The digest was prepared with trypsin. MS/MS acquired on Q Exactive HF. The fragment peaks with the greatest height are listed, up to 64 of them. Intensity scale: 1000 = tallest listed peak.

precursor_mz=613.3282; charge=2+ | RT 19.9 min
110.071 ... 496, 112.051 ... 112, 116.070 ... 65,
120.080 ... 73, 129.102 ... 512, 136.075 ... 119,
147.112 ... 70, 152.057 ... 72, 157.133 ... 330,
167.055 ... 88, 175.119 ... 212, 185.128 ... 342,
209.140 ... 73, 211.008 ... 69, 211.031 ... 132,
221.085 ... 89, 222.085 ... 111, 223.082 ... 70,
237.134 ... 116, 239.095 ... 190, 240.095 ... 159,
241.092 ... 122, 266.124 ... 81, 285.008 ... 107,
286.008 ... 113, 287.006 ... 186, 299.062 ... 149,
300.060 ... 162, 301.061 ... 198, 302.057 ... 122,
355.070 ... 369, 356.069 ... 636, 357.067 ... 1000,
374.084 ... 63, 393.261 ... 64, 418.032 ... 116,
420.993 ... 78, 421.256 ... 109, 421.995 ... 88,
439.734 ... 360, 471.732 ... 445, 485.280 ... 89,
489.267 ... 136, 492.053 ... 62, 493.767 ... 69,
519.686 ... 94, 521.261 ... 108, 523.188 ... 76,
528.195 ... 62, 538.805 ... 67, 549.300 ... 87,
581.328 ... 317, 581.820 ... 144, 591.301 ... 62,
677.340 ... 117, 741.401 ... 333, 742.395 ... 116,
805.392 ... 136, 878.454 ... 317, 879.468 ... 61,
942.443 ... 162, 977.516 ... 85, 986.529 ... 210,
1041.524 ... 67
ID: AIVHQQM[Oxidation]GGLR
Reliability: secure, 99%
Other candidates: n/a
Chemical formula: C51H88N18O15S | Calculated monoisotopic mass: 1224.6397 Da | Error: +1.7 ppm | Matched intensity: 36% | Backbone bonds with an ion: 5 of 10 | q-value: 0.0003 | Order taken from the database: A1-I2, Q6-L10
Annotation:
110.07  immonium H
157.13  a2
175.12  y1
185.13  b2
393.26  a4
421.26  b4
439.73  y8-CH4SO++
471.73  y8++
485.28  y5-CH4SO
489.27  y9-CH4SO++
521.26  y9++
581.33  precursor-CH4SO++
677.34  y6
741.40  y7-CH4SO
805.39  y7
878.45  y8-CH4SO
1041.52  y9